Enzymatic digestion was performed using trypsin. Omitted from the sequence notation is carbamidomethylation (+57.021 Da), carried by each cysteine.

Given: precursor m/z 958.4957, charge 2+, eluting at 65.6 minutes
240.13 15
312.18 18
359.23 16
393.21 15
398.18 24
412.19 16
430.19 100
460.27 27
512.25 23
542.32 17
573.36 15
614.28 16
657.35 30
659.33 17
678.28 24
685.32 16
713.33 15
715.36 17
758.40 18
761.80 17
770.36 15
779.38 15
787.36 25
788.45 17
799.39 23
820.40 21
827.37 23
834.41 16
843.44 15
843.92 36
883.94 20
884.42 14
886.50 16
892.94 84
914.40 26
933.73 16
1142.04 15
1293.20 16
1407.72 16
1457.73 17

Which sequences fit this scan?
GKEDPWNSITSGALTGAVL
How sure: near certain, 99%
Lower-ranked matches: none

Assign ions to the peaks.
- 359.23: y4
- 398.18: internal PWN
- 412.19: b4-H2O
- 430.19: b4
- 460.27: y5
- 573.36: y6
- 713.33: b6
- 779.38: b15++
- 788.45: y9
- 827.37: b7
- 834.41: b17-H2O++
- 883.94: b18-H2O++
- 892.94: b18++
- 914.40: b8

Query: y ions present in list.
y4, y5, y6 and y9.

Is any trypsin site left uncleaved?
After K2; 1 in total.

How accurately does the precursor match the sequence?
Using the theoretical m/z of 958.4916, one obtains an error of +4.2 ppm.